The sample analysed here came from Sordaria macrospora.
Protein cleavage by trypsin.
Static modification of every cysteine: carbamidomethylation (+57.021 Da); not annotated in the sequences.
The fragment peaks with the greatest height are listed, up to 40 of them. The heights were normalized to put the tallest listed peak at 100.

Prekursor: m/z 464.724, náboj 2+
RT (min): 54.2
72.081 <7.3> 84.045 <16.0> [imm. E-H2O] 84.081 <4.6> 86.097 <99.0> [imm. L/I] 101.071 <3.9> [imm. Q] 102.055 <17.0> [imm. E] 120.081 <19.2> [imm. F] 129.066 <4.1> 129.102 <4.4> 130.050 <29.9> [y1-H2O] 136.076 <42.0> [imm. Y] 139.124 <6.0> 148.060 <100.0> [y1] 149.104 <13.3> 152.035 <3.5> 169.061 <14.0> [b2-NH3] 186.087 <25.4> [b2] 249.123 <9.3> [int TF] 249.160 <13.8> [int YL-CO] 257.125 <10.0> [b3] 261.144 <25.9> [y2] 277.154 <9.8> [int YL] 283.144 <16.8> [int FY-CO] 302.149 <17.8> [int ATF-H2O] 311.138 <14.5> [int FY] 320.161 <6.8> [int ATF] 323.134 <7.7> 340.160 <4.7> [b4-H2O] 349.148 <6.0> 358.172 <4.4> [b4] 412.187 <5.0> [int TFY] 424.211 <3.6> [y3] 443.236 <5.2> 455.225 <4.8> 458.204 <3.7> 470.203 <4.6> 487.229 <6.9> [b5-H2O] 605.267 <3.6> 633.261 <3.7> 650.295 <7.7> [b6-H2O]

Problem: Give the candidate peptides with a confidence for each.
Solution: GQATFYLE
How sure: very strong
Alternatives: nothing close